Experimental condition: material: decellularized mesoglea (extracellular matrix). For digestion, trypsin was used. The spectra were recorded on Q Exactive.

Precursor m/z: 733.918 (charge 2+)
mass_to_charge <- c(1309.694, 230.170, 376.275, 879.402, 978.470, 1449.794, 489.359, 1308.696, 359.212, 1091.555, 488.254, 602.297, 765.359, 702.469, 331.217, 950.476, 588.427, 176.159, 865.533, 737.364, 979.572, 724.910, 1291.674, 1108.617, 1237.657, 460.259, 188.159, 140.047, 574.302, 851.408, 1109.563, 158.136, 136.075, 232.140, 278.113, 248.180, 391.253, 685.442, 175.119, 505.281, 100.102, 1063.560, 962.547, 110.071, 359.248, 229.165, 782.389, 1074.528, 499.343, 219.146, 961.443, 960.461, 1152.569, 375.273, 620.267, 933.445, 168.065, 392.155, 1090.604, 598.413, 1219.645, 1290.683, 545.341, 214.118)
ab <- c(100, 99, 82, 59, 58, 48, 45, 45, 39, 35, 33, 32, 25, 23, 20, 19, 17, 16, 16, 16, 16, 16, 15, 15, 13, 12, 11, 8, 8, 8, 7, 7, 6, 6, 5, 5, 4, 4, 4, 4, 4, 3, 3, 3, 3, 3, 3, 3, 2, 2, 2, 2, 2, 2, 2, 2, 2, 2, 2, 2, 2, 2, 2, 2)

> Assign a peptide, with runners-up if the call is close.
(tmt)-EENYNVIK(tmt)
Probability: 99%

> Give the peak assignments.
- 136.075: immonium Y
- 214.118: int(NV)
- 230.170: whole tag
- 278.113: int(NY)
- 331.217: a1+
- 359.212: b1+
- 359.248: y1-NH3+
- 376.275: y1+
- 392.155: int(NYN)
- 460.259: a2+
- 488.254: b2+
- 489.359: y2+
- 574.302: a3+
- 588.427: y3+
- 602.297: b3+
- 685.442: y4-NH3+
- 702.469: y4+
- 724.910: prec-H2O++
- 737.364: a4+
- 765.359: b4+
- 851.408: a5+
- 865.533: y5+
- 879.402: b5+
- 950.476: a6+
- 960.461: b6-H2O+
- 961.443: b6-NH3+
- 962.547: y6-NH3+
- 978.470: b6+
- 979.572: y6+
- 1063.560: a7+
- 1074.528: b7-NH3+
- 1090.604: y7-H2O+
- 1091.555: b7+
- 1108.617: y7+

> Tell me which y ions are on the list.
y1, y2, y3, y4, y5, y6 and y7.

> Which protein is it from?
Ubiquitin carboxyl-terminal hydrolase 39 (NEMVEDRAFT_v1g93567, A7RU34), residues 167 to 174.

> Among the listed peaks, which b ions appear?
b1, b2, b3, b4, b5, b6 and b7.